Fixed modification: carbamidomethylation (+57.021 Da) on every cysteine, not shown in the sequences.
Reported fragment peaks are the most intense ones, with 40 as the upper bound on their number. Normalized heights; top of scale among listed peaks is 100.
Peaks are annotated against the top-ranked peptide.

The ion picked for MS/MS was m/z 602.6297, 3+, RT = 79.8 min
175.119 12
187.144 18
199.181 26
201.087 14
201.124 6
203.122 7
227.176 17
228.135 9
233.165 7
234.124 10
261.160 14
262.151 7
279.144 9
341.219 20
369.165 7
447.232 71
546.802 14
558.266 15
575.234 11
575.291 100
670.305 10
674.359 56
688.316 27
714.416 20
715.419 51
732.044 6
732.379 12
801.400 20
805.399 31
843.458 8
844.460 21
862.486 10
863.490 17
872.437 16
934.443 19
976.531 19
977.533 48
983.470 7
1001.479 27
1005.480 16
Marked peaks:
175.119 y_1
199.181 internal-LI-CO
201.087 internal-AE
227.176 internal-LI
228.135 internal-VQ
262.151 y_2
279.144 y_5-H2O++
447.232 y_4
558.266 y_5-NH3
575.234 b_5
575.291 y_5
670.305 b_6-H2O
674.359 y_6
688.316 b_6
801.400 b_7
805.399 y_7
872.437 b_8
934.443 y_8
983.470 b_9-H2O
1001.479 b_9
1005.480 y_9
Match: TSQEELIAEMVQGQSR - secure
Modifications: none; Formula: C73H124N22O29S; Calculated monoisotopic mass: 1804.8625 Da; Error: +2.6 ppm; Matched intensity: 62%; Protein match: Zinc finger CCCH domain-containing protein 14 (Zc3h14, A0A8C2M7M1); Protein positions: 389-404; Observed mass: 1804.867 Da

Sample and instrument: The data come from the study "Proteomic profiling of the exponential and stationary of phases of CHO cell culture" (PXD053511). The origin of the sample is Cricetulus griseus. Digestion was done with trypsin. Spectra from Orbitrap Eclipse, fragmentation method HCD.